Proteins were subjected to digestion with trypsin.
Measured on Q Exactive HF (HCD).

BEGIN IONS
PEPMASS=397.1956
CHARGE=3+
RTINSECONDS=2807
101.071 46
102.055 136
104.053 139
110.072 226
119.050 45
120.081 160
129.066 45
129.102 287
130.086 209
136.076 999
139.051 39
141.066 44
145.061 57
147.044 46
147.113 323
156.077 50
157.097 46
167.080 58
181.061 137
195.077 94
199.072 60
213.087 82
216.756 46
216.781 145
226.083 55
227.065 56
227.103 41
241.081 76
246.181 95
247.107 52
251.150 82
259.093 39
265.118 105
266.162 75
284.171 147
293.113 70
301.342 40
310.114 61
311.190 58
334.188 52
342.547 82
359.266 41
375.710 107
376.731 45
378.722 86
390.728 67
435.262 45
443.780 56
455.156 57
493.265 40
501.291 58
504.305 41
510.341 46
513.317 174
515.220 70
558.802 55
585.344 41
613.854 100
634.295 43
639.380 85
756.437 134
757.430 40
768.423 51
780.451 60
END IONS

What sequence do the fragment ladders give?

Given a precursor m/z of 397.1956 and a charge of 3+, the neutral mass equals 1188.565 Da.

The y series goes from the C-terminus, and its starting value is water plus a proton (19.018):
y1 147.113: +128.095 = K
y2 284.171: +137.058 = H
y4 510.341: +226.170 = a mass that would fit L/I + L/I
y5 639.380: +129.039 = E
y6 768.423: +129.043 = E
Remainder from the last y ion to MH+: 421.15 = residues not identified by this step

So far the sequence reads [421.15 Da]EE[226.170 Da]HK, with masses in place of the unread parts.

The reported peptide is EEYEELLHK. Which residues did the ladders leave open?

421.15: EEY, 421.149 by calculation
226.170: LL, 226.168 by calculation
Its calculated mass is 1188.566 Da, and the precursor gives 1188.565.

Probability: 0.99
Matched peaks: a1 (102.055) | Imm-H (110.072) | y1-18 (129.102) | y1-17 (130.086) | Imm-Y (136.076) | y1 (147.113) | b2-18 (241.081) | int LH (251.150) | b2 (259.093) | int EY-28 (265.118) | y2-18 (266.162) | y2 (284.171) | int EY (293.113) | y5-18^2 (311.190) | y6-18^2 (375.710) | y4 (510.341) | y5 (639.380) | y6 (768.423)